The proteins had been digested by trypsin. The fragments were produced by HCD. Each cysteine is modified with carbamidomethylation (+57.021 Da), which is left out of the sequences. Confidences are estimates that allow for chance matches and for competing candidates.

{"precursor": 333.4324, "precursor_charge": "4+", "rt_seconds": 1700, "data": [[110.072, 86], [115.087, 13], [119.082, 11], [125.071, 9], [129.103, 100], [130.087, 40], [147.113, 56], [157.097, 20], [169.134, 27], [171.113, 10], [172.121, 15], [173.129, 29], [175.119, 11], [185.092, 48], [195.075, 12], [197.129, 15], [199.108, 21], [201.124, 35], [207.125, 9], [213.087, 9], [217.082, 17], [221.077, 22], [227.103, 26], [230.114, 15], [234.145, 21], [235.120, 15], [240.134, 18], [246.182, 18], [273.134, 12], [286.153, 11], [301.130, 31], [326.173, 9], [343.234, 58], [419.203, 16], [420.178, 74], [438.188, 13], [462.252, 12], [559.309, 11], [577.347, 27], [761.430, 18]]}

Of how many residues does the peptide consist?
Length: 12 residues.

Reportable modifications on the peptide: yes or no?
No modifications to list.

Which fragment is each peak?
110.072: Imm-H, 129.103: y1-H2O, 130.087: y1-NH3, 147.113: y1, 172.121: y3++, 185.092: a2, 195.075: b2-H2O, 213.087: b2, 246.182: y2, 343.234: y3, 419.203: internal PSPH, 577.347: y5, 761.430: y7

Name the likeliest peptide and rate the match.
DPTQKPSPHPVK, probability 99%